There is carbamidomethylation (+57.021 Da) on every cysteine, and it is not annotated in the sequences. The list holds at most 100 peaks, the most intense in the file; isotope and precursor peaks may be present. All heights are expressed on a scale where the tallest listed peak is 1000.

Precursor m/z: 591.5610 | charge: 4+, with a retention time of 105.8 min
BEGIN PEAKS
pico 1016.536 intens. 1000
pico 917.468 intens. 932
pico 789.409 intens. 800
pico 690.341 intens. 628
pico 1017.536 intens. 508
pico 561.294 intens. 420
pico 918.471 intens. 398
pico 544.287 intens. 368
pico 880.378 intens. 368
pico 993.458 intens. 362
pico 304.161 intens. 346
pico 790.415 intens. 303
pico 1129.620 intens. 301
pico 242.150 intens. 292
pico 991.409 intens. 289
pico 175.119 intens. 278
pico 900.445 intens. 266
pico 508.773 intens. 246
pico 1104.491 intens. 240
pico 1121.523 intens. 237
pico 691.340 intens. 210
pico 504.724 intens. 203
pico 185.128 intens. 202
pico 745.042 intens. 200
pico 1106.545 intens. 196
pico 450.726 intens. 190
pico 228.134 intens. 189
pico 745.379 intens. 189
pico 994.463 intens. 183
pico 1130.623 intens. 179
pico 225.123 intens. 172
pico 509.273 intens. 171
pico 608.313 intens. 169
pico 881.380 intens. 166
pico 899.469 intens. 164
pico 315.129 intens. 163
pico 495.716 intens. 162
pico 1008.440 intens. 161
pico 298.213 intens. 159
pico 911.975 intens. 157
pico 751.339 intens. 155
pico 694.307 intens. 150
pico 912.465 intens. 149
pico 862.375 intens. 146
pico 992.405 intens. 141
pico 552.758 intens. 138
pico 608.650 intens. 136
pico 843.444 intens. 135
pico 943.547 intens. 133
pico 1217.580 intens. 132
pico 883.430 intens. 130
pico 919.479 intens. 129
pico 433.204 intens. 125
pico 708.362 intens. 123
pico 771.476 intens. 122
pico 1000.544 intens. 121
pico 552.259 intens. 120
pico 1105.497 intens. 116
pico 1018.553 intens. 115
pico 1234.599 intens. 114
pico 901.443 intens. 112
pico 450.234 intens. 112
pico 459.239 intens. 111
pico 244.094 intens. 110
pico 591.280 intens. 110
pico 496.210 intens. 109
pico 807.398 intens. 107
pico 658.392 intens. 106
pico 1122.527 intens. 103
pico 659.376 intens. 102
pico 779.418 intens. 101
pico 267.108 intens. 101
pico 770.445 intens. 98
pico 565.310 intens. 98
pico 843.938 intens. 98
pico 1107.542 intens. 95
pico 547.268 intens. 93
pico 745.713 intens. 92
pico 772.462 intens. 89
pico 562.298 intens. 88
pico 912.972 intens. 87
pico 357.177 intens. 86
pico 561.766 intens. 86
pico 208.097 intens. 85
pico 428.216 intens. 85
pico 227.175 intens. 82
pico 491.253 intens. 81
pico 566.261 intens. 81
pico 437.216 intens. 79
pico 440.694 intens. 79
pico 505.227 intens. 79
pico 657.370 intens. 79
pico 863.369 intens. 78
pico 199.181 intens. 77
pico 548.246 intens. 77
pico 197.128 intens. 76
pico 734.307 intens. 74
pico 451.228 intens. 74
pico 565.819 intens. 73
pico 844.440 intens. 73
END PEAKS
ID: IQDALHEGQELIVQVEKEER
Match confidence: 0.98
Alternative assignments: -
Mods: none
Chemical formula: C101H167N29O36
Mass error: +0.9 ppm
Backbone bonds with an ion: 16 of 19
Species: Cupriavidus metallidurans
Observed mass: 2362.215 Da
Stretches of unproven order: I1-Q2, G8-E10
Assigned peaks: y1 175.12, internal AL 185.13, internal LI-CO 199.18, b2-NH3 225.12, internal LI 227.18, internal VQ 228.13, b2 242.15, internal QD 244.09, internal HE 267.11, y2 304.16, internal QDA 315.13, b3 357.18, b4 428.22, y3 433.20, internal DALH 437.22, y7-H2O^2 450.23, y7-NH3^2 450.73, internal ALHE 451.23, y7^2 459.24, y8^2 508.77, y8^2 13C 509.27, b10-H2O^2 552.26, b10-H2O^2 13C 552.76, y4 561.29, y4 13C 562.30, y9^2 565.31, y15^3 608.31, y15^3 13C 608.65, y5 690.34, y5 13C 691.34, y6 789.41, y6 13C 790.42, b7 807.40, y14^2 843.44, y14^2 13C 843.94, y14^2 13C2 844.44, y7-NH3 900.45, y7-NH3 13C 901.44, y15^2 911.98, y7 917.47, y7 13C 918.47, y7 13C2 919.48, y8 1016.54, y8 13C 1017.54, b10-NH3 1104.49, b10-NH3 13C 1105.50, b10 1121.52, b10 13C 1122.53, y9 1129.62, y9 13C 1130.62, b11-NH3 1217.58, b11 1234.60

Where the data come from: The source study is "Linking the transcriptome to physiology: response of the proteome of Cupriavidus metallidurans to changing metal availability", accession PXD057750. The sample originates from Cupriavidus metallidurans CH34. Conditions of this sample: medium: Tris-buffered mineral salt medium with sodium gluconate. Proteolytic enzyme: trypsin. Mass spectrometer: Orbitrap Exploris 480. Fragmentation method: HCD.